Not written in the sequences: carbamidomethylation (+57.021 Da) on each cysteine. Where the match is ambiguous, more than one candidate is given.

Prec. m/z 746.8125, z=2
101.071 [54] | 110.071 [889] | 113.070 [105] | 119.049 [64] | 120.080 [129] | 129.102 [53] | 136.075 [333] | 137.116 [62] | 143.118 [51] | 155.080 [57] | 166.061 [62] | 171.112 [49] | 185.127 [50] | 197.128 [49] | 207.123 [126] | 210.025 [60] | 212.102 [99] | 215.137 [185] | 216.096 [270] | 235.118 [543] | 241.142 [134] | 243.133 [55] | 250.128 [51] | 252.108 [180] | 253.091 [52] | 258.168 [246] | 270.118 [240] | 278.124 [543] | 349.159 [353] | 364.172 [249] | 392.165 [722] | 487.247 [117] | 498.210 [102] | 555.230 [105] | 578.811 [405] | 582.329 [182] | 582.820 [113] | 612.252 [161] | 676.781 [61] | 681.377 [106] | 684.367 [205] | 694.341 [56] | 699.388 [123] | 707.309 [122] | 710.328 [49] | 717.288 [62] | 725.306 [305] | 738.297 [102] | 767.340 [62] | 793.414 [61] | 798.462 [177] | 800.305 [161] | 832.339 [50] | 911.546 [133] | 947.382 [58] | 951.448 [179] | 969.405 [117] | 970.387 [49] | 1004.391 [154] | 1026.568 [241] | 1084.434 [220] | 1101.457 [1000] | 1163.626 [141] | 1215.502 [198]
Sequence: [+43.0058]-PHNPGFGMGGPMHN (prob. 99%)
PTMs: carbamylation on the N-terminus | Elemental formula: C63H89N21O18S2 | Mass error: -2.1 ppm | Explained intensity: 52% | Bonds covered: 10 of 13 | Protein match: Interleukin enhancer-binding factor 3 (ILF3, Q12906) | Location: 618-631 | Species: Homo sapiens | Observed mass: 1491.610 Da | Order not shown by the fragments: G7-M8, P11-M12, H13-N14
Interpreted peaks:
101.071 [54] unknown | 110.071 [889] immonium H | 113.070 [105] a(1) | 119.049 [64] unknown | 120.080 [129] immonium F | 129.102 [53] unknown | 136.075 [333] unknown | 137.116 [62] unknown | 143.118 [51] unknown | 155.080 [57] PG internal | 166.061 [62] unknown | 171.112 [49] unknown | 185.127 [50] unknown | 197.128 [49] unknown | 207.123 [126] unknown | 210.025 [60] unknown | 212.102 [99] NP internal | 215.137 [185] unknown | 216.096 [270] unknown | 235.118 [543] unknown | 241.142 [134] unknown | 243.133 [55] unknown | 250.128 [51] a(2) | 252.108 [180] y(2)-H2O | 253.091 [52] y(2)-NH3 | 258.168 [246] unknown | 270.118 [240] y(2) | 278.124 [543] b(2) | 349.159 [353] HNP internal | 364.172 [249] a(3) | 392.165 [722] b(3) | 487.247 [117] unknown | 498.210 [102] y(4) | 555.230 [105] y(5) | 578.811 [405] unknown | 582.329 [182] unknown | 582.820 [113] unknown | 612.252 [161] y(6) | 676.781 [61] y(13)(2+) | 681.377 [106] unknown | 684.367 [205] unknown | 694.341 [56] unknown | 699.388 [123] unknown | 707.309 [122] unknown | 710.328 [49] unknown | 717.288 [62] unknown | 725.306 [305] unknown | 738.297 [102] p-NH3(2+) | 767.340 [62] unknown | 793.414 [61] unknown | 798.462 [177] unknown | 800.305 [161] y(8) | 832.339 [50] unknown | 911.546 [133] unknown | 947.382 [58] y(9) | 951.448 [179] unknown | 969.405 [117] unknown | 970.387 [49] unknown | 1004.391 [154] y(10) | 1026.568 [241] unknown | 1084.434 [220] y(11)-NH3 | 1101.457 [1000] y(11) | 1163.626 [141] unknown | 1215.502 [198] y(12)

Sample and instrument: The sample was taken from Homo sapiens. Fragmented by HCD.